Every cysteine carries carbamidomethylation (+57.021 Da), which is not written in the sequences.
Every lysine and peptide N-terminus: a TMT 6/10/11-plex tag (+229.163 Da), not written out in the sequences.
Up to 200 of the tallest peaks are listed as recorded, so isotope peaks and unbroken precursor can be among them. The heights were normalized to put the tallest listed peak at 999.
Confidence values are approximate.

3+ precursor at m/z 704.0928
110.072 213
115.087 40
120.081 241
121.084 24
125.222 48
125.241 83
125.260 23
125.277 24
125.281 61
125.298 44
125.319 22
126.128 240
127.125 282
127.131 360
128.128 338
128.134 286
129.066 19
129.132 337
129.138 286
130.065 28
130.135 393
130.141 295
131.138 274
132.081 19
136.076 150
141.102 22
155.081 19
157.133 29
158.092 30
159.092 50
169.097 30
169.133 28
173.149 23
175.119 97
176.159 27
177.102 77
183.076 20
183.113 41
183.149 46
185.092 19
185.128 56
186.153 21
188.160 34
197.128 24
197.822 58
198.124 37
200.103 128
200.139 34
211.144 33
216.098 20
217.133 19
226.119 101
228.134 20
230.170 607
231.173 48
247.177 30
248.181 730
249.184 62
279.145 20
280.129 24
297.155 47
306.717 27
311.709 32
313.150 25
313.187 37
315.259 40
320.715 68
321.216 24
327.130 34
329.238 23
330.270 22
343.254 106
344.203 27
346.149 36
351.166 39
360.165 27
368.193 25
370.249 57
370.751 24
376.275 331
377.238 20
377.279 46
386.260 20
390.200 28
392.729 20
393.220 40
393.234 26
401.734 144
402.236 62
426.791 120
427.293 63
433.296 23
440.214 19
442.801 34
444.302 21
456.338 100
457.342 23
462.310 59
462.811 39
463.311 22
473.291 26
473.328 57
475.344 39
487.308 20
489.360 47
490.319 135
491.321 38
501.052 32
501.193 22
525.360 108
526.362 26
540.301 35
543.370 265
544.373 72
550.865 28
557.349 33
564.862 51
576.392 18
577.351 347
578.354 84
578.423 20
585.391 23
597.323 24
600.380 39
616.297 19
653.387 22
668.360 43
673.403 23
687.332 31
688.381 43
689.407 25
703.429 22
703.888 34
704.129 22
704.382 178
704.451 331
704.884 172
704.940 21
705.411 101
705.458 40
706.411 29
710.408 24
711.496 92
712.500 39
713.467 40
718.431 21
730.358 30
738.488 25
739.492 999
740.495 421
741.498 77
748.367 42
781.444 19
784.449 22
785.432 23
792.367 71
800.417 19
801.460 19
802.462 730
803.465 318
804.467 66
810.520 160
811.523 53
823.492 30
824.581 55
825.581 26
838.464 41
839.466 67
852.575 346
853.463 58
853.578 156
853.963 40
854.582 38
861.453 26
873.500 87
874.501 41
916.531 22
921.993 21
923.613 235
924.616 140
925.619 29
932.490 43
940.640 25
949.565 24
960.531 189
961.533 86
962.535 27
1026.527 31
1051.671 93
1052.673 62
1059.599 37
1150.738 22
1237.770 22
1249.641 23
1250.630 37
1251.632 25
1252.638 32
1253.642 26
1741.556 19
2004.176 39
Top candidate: LLSPVIAQVSAPQSNK - firm, 99%
Modifications: only the fixed ones; Molecular formula: C89[13C]8H166N22[15N]2O27; Calculated monoisotopic mass: 2109.2563 Da; Mass error: +0.1 ppm; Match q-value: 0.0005; Species: Gadus morhua; Observed mass: 2109.257 Da; Order not shown by the fragments: P4-V5, P12-Q13
Peaks accounted for: b5 = 739.492, y5 = 802.462, intact tag = 230.170, b5 iso1 = 740.495, tag reporter = 130.135, tag reporter = 127.131, y3 = 577.351, b6 = 852.575, tag reporter = 128.128, tag reporter = 129.132, y1 = 376.275, y5 iso1 = 803.465, tag reporter = 130.141, tag reporter = 129.138, tag reporter = 128.134, tag reporter = 127.125, tag reporter = 131.138, b3 = 543.370, tag reporter = 126.128, b7 = 923.613, y7 = 960.531, b6 iso1 = 853.578, y5^2 = 401.734, b7 iso1 = 924.616, y2 = 490.319, internal AQ = 200.103, b3-H2O = 525.360, b1 = 343.254, internal PQ = 226.119, b2 = 456.338, b8 = 1051.671, a5 = 711.496, y6 = 873.500, y7 iso1 = 961.533, y3 iso1 = 578.354, b5 iso2 = 741.498, b3 iso1 = 544.373, y5 iso2 = 804.467, y5^2 iso1 = 402.236, b8 iso1 = 1052.673, internal IA = 185.128, a6 = 824.581, intact tag iso1 = 231.173, internal APQ = 297.155, y1 iso1 = 377.279, y4-NH3 = 688.381, y6 iso1 = 874.501, a1 = 315.259, y5-NH3^2 = 393.220, a5 iso1 = 712.500, b6 iso2 = 854.582, y2 iso1 = 491.321, internal PQ-CO = 198.124, y8 = 1059.599, internal IAQ = 313.187, internal QV-CO = 200.139, internal AP = 169.097, b7 iso2 = 925.619, internal IA-CO = 157.133, internal PV-CO = 169.133, y7 iso2 = 962.535, y4-H2O^2 = 344.203, b3-H2O iso1 = 526.362, y2-NH3 = 473.291, a6 iso1 = 825.581, internal PQS = 313.150, internal PV = 197.128, y5-NH3 = 785.432, b2 iso1 = 457.342, b10 = 1237.770, internal AP-CO = 141.102, y13^2 = 784.449, b9 = 1150.738, y5-H2O^2 = 392.729, internal QV = 228.134, internal QS = 216.098, internal SP = 185.092

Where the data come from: organism=Gadus morhua. Juvenile male Atlantic cod were injected with the Ppar agonists WY-14,643 or GW501516 at low and high dose, or with solvent control. Liver proteomics with TMT 10-plex labelling was used to study effects on lipid metabolism. Conditions of this sample: material: liver. Digested with trypsin. The instrument in this experiment was Q Exactive; ions were fragmented by HCD.